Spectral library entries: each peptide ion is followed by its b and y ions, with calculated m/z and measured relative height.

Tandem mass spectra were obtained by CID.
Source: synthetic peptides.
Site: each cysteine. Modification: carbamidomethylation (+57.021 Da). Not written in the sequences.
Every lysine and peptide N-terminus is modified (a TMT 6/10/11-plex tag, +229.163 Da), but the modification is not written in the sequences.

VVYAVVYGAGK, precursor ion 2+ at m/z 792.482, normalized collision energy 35
329.24 [370] = b1
376.28 [110] = y1
428.31 [410] = b2
433.30 [280] = y2
504.33 [170] = y3
561.36 [700] = y4
591.37 [500] = b3
662.41 [740] = b4
724.42 [1000] = y5
761.48 [890] = b5
823.49 [750] = y6
860.54 [780] = b6
922.56 [500] = y7
993.59 [430] = y8
1023.61 [340] = b7
1080.63 [140] = b8
1151.67 [130] = b9
1156.66 [510] = y9
1208.69 [50] = b10
1255.72 [420] = y10

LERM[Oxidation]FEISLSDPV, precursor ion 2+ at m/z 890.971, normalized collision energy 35
526.28 [10] = b6 2+
582.82 [10] = b7 2+
617.31 [10] = y6
626.33 [20] = b8 2+
682.88 [10] = b9 2+
726.39 [30] = b10 2+
775.43 [60] = b4
783.91 [1000] = b11 2+
832.43 [30] = b12 2+
859.44 [490] = y8
1051.54 [10] = b6
1164.63 [20] = b7
1566.80 [20] = b11

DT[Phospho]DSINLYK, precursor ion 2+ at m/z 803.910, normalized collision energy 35
345.20 [210] = b1
376.28 [460] = y1
383.74 [10] = y4 2+
483.79 [90] = y6 2+
526.21 [230] = b2
539.34 [280] = y2
541.31 [20] = y7 2+
631.82 [50] = y8 2+
641.24 [530] = b3
652.42 [180] = y3
728.27 [130] = b4
766.47 [480] = y4
841.35 [10] = b5
879.55 [210] = y5
955.40 [110] = b6
966.58 [890] = y6
1068.48 [110] = b7
1081.61 [1000] = y7
1231.54 [120] = b8
1262.62 [80] = y8

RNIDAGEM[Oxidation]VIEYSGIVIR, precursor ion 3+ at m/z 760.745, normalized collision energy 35
364.72 [447] = b4 2+
386.27 [26] = b1
387.27 [79] = y3
400.23 [26] = b5 2+
428.75 [53] = b6 2+
493.27 [474] = b7 2+
500.31 [53] = b2
525.30 [53] = y9 2+
557.38 [290] = y5
566.78 [631] = b8 2+
574.84 [53] = y10 2+
613.40 [53] = b3
616.32 [500] = b9 2+
644.41 [316] = y6
648.36 [26] = y11 2+
672.86 [290] = b10 2+
712.88 [132] = y12 2+
728.43 [1000] = b4
737.38 [553] = b11 2+
741.39 [184] = y13 2+
799.46 [26] = b5
807.47 [605] = y7
818.91 [211] = b12 2+
856.48 [53] = b6
862.43 [132] = b13 2+
890.94 [158] = b14 2+
936.51 [684] = y8
947.98 [132] = y17 2+
985.53 [132] = b7
997.02 [79] = b16 2+
1049.60 [500] = y9
1053.56 [184] = b17 2+
1132.56 [53] = b8
1148.67 [132] = y10
1231.63 [79] = b9
1295.70 [26] = y11
1552.80 [53] = y14

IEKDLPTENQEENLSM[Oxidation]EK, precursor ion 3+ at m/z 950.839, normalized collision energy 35
343.25 [48] = b1
376.28 [143] = y1
472.30 [1000] = b2
505.32 [95] = y2
529.34 [286] = b5 2+
577.86 [48] = b6 2+
628.39 [95] = b7 2+
652.35 [95] = y3
676.83 [95] = y9 2+
692.91 [333] = b8 2+
739.39 [381] = y4
749.93 [286] = b9 2+
813.96 [476] = b10 2+
829.55 [48] = b3
852.47 [143] = y5
878.48 [714] = b11 2+
897.42 [190] = y13 2+
944.58 [48] = b4
966.51 [143] = y6
1000.02 [714] = b13 2+
1056.56 [905] = b14 2+
1057.67 [381] = b5
1095.56 [143] = y7
1100.08 [190] = b15 2+
1173.60 [48] = b16 2+
1224.60 [143] = y8
1238.12 [190] = b17 2+
1254.63 [95] = y17 2+
1384.81 [95] = b8
1466.70 [48] = y10
1906.93 [95] = y14

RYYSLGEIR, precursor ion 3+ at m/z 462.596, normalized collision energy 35
175.12 [110] = y1
193.64 [20] = b1 2+
288.20 [610] = y2
356.70 [10] = b3 2+
386.27 [30] = b1
400.22 [30] = b4 2+
417.25 [40] = y3
419.23 [60] = y7 2+
474.27 [100] = y4
485.27 [100] = b6 2+
500.76 [10] = y8 2+
549.79 [1000] = b7 2+
587.35 [30] = y5
606.33 [130] = b8 2+
674.38 [60] = y6
712.40 [10] = b3
969.54 [10] = b6
1098.58 [10] = b7

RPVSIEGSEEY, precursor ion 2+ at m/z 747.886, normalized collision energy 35
386.27 [60] = b1
391.76 [20] = b5 2+
456.28 [200] = b6 2+
484.79 [30] = b7 2+
528.31 [90] = b8 2+
582.39 [30] = b3
584.22 [40] = y5
592.83 [330] = b9 2+
657.35 [1000] = b10 2+
669.42 [20] = b4
713.26 [30] = y6
782.51 [40] = b5
911.55 [100] = b6
968.57 [40] = b7
1055.60 [40] = b8
1109.50 [40] = y10
1184.65 [80] = b9
1313.69 [30] = b10

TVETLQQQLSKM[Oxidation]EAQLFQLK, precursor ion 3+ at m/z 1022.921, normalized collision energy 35
331.22 [111] = b1
376.28 [444] = y1
430.29 [222] = b2
489.36 [444] = y2
559.33 [444] = b3
617.42 [556] = y3
660.38 [444] = b4
764.49 [778] = y4
773.46 [333] = b5
855.50 [111] = y10 2+
858.01 [1000] = b11 2+
877.57 [556] = y5
899.02 [444] = y11 2+
901.52 [556] = b6
931.53 [111] = b12 2+
955.56 [111] = y12 2+
996.05 [444] = b13 2+
1005.63 [222] = y6
1029.58 [222] = b7
1031.57 [222] = b14 2+
1076.67 [667] = y7
1095.60 [444] = b15 2+
1147.65 [111] = y15 2+
1152.14 [333] = b16 2+
1157.64 [333] = b8
1204.19 [111] = y16 2+
1205.71 [333] = y8
1225.67 [444] = b17 2+
1254.72 [222] = y17 2+
1270.72 [333] = b9
1289.70 [667] = b18 2+
1319.24 [111] = y18 2+
1346.24 [111] = b19 2+
1352.74 [111] = y9
1357.75 [222] = b10
1368.77 [111] = y19 2+

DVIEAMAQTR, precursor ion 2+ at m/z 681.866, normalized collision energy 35
276.17 [40] = y2
345.20 [1000] = b1
404.23 [60] = y3
444.27 [840] = b2
475.26 [120] = y4
557.35 [610] = b3
606.30 [180] = y5
677.34 [250] = y6
686.39 [260] = b4
757.43 [830] = b5
806.38 [620] = y7
888.47 [550] = b6
919.47 [730] = y8
959.51 [430] = b7
1018.53 [750] = y9
1087.57 [260] = b8
1188.61 [130] = b9